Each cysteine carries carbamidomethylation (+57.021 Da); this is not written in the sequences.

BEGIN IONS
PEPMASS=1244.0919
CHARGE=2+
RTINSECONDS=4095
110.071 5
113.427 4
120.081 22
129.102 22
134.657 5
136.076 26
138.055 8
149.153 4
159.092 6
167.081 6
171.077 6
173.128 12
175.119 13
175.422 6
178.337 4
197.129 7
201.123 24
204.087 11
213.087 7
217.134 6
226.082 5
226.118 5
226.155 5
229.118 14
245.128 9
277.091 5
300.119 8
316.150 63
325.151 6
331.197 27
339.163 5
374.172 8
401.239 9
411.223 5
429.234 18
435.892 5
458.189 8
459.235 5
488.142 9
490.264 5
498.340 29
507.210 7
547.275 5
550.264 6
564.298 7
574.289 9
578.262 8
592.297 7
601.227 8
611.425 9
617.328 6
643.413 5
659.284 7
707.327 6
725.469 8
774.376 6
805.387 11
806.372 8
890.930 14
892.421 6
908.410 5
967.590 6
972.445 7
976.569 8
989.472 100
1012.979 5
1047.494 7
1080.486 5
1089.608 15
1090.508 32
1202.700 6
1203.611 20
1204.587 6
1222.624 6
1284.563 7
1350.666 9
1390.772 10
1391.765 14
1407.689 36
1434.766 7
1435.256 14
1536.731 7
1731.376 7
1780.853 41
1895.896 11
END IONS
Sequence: SLDLYDPFEGFLTPSGMTNAPSK
ID confidence: almost certain
Could also be: none
Modifications: none; Elemental formula: C112H167N25O37S; Monoisotopic mass: 2486.1675 Da; Source protein: (rape) hypothetical protein (DARMORV10_A06P20970.1, A0A816SWR0); Location: 20-42; Residues whose order the peaks leave open: S1-L2, P7-F8, G16-M17, T18-A20, P21-K23
Matched peaks:
331.197,y3
617.328,y6
805.387,y8
892.421,y9
989.472,y10
1090.508,y11
1203.611,y12
1350.666,y13
1407.689,y14
1536.731,y15
1780.853,y17
890.930,y17(2+)
1895.896,y18
201.123,b2
316.150,b3
429.234,b4
592.297,b5
707.327,b6
1080.486,b9
1284.563,b11
129.102,y1-H2O
972.445,y10-NH3
411.223,b4-H2O
574.289,b5-H2O
173.128,a2
401.239,a4
564.298,a5
213.087,int(DP)
217.134,int(PF-CO)
229.118,int(LD)
245.128,int(PF)
374.172,int(PFE)
507.210,int(DLYD)
578.262,int(PFEGF)
120.081,Imm-F
136.076,Imm-Y

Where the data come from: Experimental condition: organism: Brassica napus; material: rapeseed protein isolate; extract: alkaline extraction, acid precipitation, soluble at pH 7.2, ultrafiltration 3 kDa. Digestion protease: trypsin. Instrument: Orbitrap Exploris 480; fragmentation: HCD.